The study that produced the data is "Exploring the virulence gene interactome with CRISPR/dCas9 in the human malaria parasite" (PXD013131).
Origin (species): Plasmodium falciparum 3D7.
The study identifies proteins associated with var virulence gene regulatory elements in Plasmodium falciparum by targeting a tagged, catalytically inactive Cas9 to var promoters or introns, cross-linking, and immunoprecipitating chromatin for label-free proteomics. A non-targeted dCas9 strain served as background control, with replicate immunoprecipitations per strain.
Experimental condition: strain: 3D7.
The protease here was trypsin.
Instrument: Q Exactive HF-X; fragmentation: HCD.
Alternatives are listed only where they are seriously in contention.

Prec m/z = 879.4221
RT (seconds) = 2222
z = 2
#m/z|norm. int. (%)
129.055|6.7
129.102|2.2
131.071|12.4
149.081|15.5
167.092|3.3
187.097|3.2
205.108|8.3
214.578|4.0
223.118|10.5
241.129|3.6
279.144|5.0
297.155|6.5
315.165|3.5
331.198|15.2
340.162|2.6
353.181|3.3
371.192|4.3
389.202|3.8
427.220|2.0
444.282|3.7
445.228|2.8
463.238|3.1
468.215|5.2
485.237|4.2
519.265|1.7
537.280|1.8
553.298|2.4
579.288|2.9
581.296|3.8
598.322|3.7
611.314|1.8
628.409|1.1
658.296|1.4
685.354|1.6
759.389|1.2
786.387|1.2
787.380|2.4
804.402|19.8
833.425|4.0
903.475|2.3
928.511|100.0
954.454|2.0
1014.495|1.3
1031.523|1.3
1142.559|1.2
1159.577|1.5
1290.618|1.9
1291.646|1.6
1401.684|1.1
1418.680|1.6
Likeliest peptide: NPQQMQQVPQGNNFK 0.99
Monoisotopic mass: 1756.8315 Da
Explained intensity: 16%
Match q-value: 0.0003
Taxon: Plasmodium falciparum
Residues the ladder does not order: N1-Q3, P9-Q10, G11-K15
Peaks accounted for: 129.102 y1-H2O | 340.162 b3 | 468.215 b4 | 579.288 y5 | 787.380 y7-NH3 | 804.402 y7 | 903.475 y8 | 954.454 b8 | 1014.495 y9-NH3 | 1031.523 y9 | 1142.559 y10-NH3 | 1159.577 y10 | 1290.618 y11 | 1401.684 y12-NH3 | 1418.680 y12